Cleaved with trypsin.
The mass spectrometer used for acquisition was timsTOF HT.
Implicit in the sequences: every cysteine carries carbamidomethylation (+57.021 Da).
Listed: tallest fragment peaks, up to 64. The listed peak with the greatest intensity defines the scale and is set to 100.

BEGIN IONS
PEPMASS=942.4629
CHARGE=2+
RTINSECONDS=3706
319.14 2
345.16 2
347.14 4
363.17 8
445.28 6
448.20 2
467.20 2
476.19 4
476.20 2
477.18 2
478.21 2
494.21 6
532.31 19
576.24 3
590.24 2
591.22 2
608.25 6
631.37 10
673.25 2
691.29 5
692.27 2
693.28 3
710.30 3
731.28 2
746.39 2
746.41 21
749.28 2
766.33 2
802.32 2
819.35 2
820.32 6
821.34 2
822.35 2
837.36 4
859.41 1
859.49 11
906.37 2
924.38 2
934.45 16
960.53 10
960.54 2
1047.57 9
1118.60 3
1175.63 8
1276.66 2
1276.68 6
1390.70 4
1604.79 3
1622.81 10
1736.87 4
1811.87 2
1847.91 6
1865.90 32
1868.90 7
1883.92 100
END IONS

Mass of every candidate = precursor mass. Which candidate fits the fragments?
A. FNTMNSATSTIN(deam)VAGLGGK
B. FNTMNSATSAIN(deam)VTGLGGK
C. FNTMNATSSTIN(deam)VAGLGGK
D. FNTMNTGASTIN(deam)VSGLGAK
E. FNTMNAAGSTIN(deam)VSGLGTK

(D)

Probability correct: 99%
Interpreted peaks: {"b_3-H2O": 345.16, "internal NTM": 347.14, "b_3": 363.17, "y_5": 445.28, "b_4-H2O": 476.19, "b_4-NH3": 477.18, "b_4": 494.21, "y_6": 532.31, "b_5-H2O": 590.24, "b_5-NH3": 591.22, "b_5": 608.25, "y_7": 631.37, "b_6-H2O": 691.29, "b_6-NH3": 692.27, "y_8": 746.41, "b_7-NH3": 749.28, "b_7": 766.33, "b_8-H2O": 819.35, "b_8-NH3": 820.32, "b_8": 837.36, "y_9": 859.49, "b_9-H2O": 906.37, "b_9": 924.38, "y_10": 960.53, "y_11": 1047.57, "y_12": 1118.60, "y_13": 1175.63, "y_14": 1276.68, "y_15": 1390.70, "y_17-H2O": 1604.79, "y_17": 1622.81, "y_18": 1736.87, "prec": 1883.92}